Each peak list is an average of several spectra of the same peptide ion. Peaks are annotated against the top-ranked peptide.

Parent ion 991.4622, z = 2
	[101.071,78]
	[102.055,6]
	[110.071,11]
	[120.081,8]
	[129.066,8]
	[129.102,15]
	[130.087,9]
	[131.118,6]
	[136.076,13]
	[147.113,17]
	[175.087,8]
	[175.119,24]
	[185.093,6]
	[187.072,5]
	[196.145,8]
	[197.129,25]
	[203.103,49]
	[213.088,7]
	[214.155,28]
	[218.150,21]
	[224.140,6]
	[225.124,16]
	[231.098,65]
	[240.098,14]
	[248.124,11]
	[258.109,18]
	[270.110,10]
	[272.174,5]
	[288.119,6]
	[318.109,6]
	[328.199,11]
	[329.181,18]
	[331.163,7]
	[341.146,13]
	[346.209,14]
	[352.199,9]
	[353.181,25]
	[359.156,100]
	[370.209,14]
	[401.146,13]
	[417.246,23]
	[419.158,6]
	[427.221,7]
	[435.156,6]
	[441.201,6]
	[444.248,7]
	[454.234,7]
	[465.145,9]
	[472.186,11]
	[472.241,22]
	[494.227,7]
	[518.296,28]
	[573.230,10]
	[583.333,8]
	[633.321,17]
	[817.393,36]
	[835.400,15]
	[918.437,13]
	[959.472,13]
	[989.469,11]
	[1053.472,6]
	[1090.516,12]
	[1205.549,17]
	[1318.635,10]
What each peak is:
mz,ion
147.11,y1 +K
218.15,y2 +A
346.21,y3 +Q
417.25,y4 +A
518.30,y5 +T
633.32,y6 +D
835.40,y7 +W(ox)
1053.47,y9 +AM(ox)
231.10,b2 +TE
359.16,b3 +Q
472.24,b4 +L
129.10,y1-H2O
130.09,y1-NH3
328.20,y3-H2O
329.18,y3-NH3
817.39,y7-H2O
918.44,y8-CH4SO
989.47,y9-CH4SO
1090.52,y10-CH4SO
1205.55,y11-CH4SO
1318.64,y12-CH4SO
213.09,b2-H2O
341.15,b3-H2O
454.23,b4-H2O
203.10,a2
331.16,a3
444.25,a4
959.47,prec-CH4SO++
240.10,int. EQ-H2O
258.11,int. EQ
270.11,int. DTA-H2O
288.12,int. DTA
318.11,int. W(ox)D
370.21,int. QLQ
401.15,int. W(ox)DT-H2O
419.16,int. W(ox)DT
435.16,int. DTAM(ox)
465.15,int. M(ox)W(ox)D
101.07,imm(Q)
102.06,imm(E)
Suggested sequence: TEQLQLDTAM(ox)W(ox)DTAQAK, probability 99%
Chemical formula: C83H132N22O32S; Bond coverage: 11 of 16; Source protein: D-galactose/methyl-galactoside binding periplasmic protein MglB (mglB, P0AEE5); Species: Escherichia coli

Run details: Source organism: Escherichia coli. The technique used to fragment the peptides was HCD.